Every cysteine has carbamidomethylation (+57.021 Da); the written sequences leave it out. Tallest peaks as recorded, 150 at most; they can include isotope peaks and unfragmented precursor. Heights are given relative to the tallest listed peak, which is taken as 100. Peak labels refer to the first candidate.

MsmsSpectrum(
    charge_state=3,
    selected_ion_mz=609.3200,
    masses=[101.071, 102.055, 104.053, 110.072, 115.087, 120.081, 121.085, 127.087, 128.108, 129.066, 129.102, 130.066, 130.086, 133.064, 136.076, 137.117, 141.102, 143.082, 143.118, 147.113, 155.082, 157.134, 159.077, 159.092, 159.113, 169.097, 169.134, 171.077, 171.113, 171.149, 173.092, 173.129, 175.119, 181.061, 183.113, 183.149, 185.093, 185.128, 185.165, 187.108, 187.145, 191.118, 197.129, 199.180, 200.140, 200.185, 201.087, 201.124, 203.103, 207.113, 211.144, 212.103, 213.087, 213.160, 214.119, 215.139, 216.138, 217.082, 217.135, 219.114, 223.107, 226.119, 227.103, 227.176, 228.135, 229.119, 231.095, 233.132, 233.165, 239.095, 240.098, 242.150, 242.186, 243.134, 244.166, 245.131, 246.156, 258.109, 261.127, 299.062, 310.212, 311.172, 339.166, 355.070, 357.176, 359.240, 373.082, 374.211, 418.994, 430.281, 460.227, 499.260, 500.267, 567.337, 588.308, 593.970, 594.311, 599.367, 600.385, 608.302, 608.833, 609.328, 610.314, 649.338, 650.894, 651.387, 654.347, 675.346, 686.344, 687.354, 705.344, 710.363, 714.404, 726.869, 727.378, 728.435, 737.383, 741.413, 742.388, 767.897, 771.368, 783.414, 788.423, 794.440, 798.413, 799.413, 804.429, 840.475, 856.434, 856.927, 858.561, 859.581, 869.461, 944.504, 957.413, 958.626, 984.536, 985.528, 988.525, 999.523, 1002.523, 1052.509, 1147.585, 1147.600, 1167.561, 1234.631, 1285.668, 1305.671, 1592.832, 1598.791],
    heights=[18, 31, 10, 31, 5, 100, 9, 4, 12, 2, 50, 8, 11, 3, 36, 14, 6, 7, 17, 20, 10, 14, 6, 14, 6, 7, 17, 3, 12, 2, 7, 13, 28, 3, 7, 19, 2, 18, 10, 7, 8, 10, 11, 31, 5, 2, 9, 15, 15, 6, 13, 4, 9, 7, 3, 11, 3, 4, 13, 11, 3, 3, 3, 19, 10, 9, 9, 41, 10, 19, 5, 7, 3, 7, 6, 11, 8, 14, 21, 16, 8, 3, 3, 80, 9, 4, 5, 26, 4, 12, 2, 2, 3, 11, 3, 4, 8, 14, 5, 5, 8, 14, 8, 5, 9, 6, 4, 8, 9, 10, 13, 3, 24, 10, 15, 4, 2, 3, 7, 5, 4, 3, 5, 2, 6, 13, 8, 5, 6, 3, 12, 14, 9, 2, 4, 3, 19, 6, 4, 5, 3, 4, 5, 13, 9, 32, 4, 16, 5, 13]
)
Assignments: 104.053 [imm. M], 110.072 [imm. H], 120.081 [imm. F], 121.085 [imm. F M+1], 136.076 [imm. Y], 175.119 [y1], 197.129 [b2-64], 233.132 [a2], 246.156 [y2], 261.127 [b2], 310.212 [b3-64], 359.240 [y3], 374.211 [b3], 430.281 [y4], 567.337 [y5], 714.404 [y6], 726.869 [y13^2], 783.414 [y14^2], 984.536 [y9], 1147.600 [y10], 1234.631 [y11], 1305.671 [y12]
Top hit: M[Oxidation]LIFASYGNVFHAIAR
Estimated confidence: confident
Mods: oxidation on M1
Theoretical neutral mass: 1824.9345 Da
Precursor mass error: +2.0 ppm
Explained intensity: 29%
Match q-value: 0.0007
Observed mass: 1824.938 Da

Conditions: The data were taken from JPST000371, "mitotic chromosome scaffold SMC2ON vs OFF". The origin of the sample is Gallus gallus. Sample conditions: material: mitotic chromosome scaffold; silac mix: SMC2 on versus SMC2 off. Protease: trypsin. The mass spectrometer used for acquisition was LTQ Orbitrap Velos.